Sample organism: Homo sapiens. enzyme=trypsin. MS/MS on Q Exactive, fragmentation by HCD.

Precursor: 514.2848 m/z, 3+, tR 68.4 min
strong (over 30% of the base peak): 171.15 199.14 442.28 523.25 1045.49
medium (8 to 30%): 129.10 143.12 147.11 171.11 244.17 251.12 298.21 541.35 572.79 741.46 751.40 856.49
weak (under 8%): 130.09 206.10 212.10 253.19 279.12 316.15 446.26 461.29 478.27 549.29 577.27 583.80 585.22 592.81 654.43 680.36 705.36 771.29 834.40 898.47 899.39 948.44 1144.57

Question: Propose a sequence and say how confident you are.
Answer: VVVVVPNEEDWKK
Conf.: secure
Close rivals: none found

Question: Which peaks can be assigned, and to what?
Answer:
147.11 → y1
461.29 → y3
705.36 → y5
834.40 → y6
948.44 → y7
1045.49 → y8
523.25 → y8^2
1144.57 → y9
572.79 → y9^2
199.14 → b2
298.21 → b3
129.10 → y1-18
130.09 → y1-17
171.15 → a2
212.10 → int PN
585.22 → int PNEED
771.29 → int PNEEDW

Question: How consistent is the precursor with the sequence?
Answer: We calculate m/z 514.2838, so the error is +1.9 ppm.